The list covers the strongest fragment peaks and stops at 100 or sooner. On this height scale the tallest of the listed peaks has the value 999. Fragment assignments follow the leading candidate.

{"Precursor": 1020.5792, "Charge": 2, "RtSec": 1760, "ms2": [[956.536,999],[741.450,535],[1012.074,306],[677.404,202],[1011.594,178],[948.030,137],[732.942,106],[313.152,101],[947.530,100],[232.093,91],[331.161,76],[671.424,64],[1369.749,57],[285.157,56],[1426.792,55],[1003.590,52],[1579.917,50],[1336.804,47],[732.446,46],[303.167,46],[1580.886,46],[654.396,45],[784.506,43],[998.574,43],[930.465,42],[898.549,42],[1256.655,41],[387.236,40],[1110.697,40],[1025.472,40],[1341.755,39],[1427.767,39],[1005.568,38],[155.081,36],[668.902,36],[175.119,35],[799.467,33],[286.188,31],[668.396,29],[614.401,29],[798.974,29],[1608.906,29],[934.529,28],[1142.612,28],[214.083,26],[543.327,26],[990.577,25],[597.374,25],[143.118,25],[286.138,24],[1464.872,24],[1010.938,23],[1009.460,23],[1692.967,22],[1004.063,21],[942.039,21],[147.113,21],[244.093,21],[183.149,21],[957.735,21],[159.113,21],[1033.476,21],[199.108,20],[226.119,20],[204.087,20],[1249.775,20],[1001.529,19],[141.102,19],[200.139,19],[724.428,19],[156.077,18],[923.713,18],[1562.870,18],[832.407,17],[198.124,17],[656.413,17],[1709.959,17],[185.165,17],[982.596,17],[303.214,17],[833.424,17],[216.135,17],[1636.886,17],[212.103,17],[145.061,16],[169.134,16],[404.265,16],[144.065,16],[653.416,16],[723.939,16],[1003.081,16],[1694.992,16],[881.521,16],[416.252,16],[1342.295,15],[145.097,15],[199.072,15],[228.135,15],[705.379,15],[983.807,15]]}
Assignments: b2+ (145.061), y1+ (147.113), int GP (155.081), int LN-CO (200.139), b3-H2O+ (214.083), int LN (228.135), b3+ (232.093), int DQ (244.093), int NLG (285.157), y2-NH3+ (286.188), a4+ (303.167), y2+ (303.214), b4-H2O+ (313.152), b4+ (331.161), y3-NH3+ (387.236), y3+ (404.265), y5-NH3+ (597.374), y5+ (614.401), y6-H2O+ (653.416), y6-NH3+ (654.396), y12-NH3++ (668.902), y6+ (671.424), b14-NH3++ (705.379), y13-H2O++ (732.446), y13-NH3++ (732.942), y13++ (741.450), y7+ (784.506), y14++ (798.974), y8-NH3+ (881.521), y8+ (898.549), b9+ (930.465), b18++ (947.530), b18++ 13C (948.030), precursor-NH3++ (1012.074), y10+ (1110.697), b11+ (1142.612), y11-NH3+ (1249.775), b12+ (1256.655), y12-NH3+ (1336.804), a13+ (1341.755), b13+ (1369.749), y13-NH3+ (1464.872), y14-NH3+ (1579.917), a16+ (1608.906), b16+ (1636.886), y15-NH3+ (1692.967)
Possible identities:
#1 SGSVIDQSRVLNLGPITRK 99%
Error: -2.4 ppm
Explained intensity: 51%
Cleavages seen: 13 of 18
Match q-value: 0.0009
Protein: Uromodulin (UMOD, P07911)
Position in protein: 589-607
Order taken from the database: S1-G2, Q7-R9, V10-L11, P15-I16

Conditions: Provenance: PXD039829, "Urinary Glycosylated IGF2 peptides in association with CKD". The analysed material came from Homo sapiens. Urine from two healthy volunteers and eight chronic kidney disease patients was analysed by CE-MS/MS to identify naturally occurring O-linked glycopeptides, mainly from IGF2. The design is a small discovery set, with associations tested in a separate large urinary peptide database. Urine diluted with urea/NH4OH/SDS, 20 kDa ultrafiltration, PD-10 desalting, lyophilised, reconstituted in water; CE-MS/MS on Orbitrap Velos, positive mode, HCD top 20. Recorded for this sample: material: urine; method: CE-MS/MS, Orbitrap Velos, positive mode, HCD. A protease was not used on the sample before the peptides were measured.